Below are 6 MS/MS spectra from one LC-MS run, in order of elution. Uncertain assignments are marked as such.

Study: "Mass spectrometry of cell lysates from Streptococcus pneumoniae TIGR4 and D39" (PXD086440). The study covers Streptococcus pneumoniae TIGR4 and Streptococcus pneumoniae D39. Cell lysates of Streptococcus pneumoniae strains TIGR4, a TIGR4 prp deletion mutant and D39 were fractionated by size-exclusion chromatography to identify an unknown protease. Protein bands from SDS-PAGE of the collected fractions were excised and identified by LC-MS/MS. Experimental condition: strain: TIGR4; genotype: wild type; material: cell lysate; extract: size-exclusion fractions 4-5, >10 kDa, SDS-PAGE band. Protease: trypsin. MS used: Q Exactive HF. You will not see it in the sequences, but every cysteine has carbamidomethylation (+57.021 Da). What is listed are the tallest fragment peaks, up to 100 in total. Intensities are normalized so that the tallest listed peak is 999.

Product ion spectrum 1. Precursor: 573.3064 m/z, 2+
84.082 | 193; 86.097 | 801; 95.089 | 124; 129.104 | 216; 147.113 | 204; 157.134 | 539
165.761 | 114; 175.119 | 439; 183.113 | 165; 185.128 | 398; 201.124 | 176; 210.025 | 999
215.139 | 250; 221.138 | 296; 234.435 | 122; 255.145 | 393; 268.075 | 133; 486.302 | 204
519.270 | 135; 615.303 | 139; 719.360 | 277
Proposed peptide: ALLEAEEKDK, probability 45%; AILEAEEKDK, probability 45%
The I/L forms fit the peaks equally well.
Fragment annotation, taking the likeliest candidate:
84.08	K-NH3 immonium
86.10	L/I immonium
129.10	y1-H2O
147.11	y1
157.13	a2
185.13	b2
519.27	y4
719.36	y6

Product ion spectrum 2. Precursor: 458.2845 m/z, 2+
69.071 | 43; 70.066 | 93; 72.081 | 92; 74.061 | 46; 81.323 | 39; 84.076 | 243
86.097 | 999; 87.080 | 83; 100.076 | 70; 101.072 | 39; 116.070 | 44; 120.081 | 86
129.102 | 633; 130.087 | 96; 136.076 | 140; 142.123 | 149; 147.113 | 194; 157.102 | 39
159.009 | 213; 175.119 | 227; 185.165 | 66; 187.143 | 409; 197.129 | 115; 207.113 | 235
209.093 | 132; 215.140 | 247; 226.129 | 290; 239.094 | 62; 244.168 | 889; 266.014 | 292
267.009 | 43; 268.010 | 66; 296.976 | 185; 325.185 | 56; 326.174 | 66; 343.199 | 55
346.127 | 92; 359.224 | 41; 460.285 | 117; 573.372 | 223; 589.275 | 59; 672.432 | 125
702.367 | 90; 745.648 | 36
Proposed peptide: DKVLTAIR, probability 95%
Modifications: none | Molecular formula: C40H74N12O12 | Explained intensity: 27%
Fragment annotation:
72.08	V immonium
74.06	T immonium
86.10	L/I immonium
175.12	y1
325.19	b3-H2O
326.17	b3-NH3
343.20	b3
460.29	y4
573.37	y5
672.43	y6

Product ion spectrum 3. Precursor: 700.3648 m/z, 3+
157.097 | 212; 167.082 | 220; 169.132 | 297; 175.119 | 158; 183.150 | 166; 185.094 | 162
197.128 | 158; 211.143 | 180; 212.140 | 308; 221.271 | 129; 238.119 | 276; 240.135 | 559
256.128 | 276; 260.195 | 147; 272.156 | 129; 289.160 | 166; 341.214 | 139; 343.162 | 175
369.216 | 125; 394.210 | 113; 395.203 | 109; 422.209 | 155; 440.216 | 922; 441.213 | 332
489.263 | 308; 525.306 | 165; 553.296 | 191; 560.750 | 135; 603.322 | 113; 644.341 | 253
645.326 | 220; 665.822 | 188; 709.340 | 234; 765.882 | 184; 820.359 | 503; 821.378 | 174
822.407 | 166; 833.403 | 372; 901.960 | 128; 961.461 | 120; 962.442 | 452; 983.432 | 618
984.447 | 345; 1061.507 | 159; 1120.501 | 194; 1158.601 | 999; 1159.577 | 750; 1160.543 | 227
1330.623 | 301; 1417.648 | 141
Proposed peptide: LSPSAILSPLHYTATEENR, probability 90%
Modifications: none | Molecular formula: C92H147N25O31 | Explained intensity: 23%
Fragment annotation:
175.12	y1
289.16	y2
560.75	y9++
665.82	y11++
709.34	y12++
765.88	y13++
820.36	y7
822.41	y14++
983.43	y8
1120.50	y9
1330.62	y11
1417.65	y12

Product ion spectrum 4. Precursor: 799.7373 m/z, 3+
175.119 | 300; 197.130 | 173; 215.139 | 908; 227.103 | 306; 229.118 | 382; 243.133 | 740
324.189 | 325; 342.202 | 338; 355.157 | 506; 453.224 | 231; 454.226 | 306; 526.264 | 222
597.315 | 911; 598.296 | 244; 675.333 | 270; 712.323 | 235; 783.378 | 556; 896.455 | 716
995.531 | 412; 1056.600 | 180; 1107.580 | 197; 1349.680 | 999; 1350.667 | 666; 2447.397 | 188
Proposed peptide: ELVELETAYPEQVLADSPTHR, probability 90%
Modifications: none | Molecular formula: C105H165N27O37 | Explained intensity: 75%
Fragment annotation:
175.12	y1
215.14	a2
227.10	int(PE)
229.12	int(VE)
243.13	b2
324.19	b3-H2O
342.20	b3
454.23	int(PEQV)
597.32	y5
675.33	y12++
712.32	y6
783.38	y7
896.46	y8
995.53	y9
1349.68	y12

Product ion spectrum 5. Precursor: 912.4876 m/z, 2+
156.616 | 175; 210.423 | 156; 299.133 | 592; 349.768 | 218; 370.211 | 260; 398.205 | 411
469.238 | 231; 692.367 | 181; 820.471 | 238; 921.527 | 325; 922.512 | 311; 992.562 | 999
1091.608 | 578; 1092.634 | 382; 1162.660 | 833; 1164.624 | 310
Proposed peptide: YTPSNVAVATFTLAVNR, probability 90%
Modifications: none | Molecular formula: C82H130N22O25 | Explained intensity: 55%
Fragment annotation:
398.21	int(PSNV)
820.47	y7
921.53	y8
992.56	y9
1091.61	y10
1162.66	y11

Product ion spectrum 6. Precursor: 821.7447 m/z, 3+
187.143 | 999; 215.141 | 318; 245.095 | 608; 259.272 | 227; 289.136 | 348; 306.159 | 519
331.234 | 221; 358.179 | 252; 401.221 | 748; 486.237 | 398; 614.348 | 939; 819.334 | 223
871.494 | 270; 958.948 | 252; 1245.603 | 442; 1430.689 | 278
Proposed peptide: TLWFPM[Oxidation]LQSVSNGDEKPADALK, probability 90%
Modifications: oxidation on M6 | Molecular formula: C110H171N27O35S | Explained intensity: 71%
Fragment annotation:
187.14	a2
215.14	b2
245.10	int(PM[Oxidation])
331.23	y3
358.18	int(PM[Oxidation]L)
401.22	b3
486.24	int(PM[Oxidation]LQ)
614.35	y6
871.49	y8
1430.69	y14